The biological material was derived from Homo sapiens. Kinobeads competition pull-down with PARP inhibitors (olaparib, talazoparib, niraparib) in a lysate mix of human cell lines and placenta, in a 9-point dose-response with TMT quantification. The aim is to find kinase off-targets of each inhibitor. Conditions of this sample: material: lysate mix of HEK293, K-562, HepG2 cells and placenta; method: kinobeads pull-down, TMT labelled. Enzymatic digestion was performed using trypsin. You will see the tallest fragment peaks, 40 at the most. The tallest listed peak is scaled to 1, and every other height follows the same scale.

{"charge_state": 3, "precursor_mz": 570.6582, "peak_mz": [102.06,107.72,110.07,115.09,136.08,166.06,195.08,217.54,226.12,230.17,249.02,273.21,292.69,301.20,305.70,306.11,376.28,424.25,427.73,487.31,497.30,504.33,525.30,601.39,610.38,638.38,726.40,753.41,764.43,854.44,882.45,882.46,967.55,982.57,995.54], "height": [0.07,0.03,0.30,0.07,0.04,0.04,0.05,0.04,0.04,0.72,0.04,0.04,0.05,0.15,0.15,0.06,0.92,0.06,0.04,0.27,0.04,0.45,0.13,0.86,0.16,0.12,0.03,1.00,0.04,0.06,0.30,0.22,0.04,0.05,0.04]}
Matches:
- (tmt)-H(cam)TLDELNPQK(tmt) (0.90)
Elemental formula: C69[13C]8H126N18[15N]2O23; Calculated mass: 1708.9514 Da; Precursor mass error: +0.8 ppm; Bond coverage: 9 of 9; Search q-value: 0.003; Measured neutral mass: 1708.953 Da
Peak annotations:
  376.28 y(1)
  504.33 y(2)
  601.39 y(3)
  301.20 y(3)^2+
  424.25 b(1)
  525.30 b(2)
  638.38 b(3)
  753.41 b(4)
  882.45 b(5)
  995.54 b(6)
  487.31 y(2)-17
  292.69 y(3)-17^2+
  497.30 a(2)
  610.38 a(3)
  967.55 a(6)
  226.12 internal PQ
  102.06 E immonium
  110.07 H immonium
  230.17 intact tag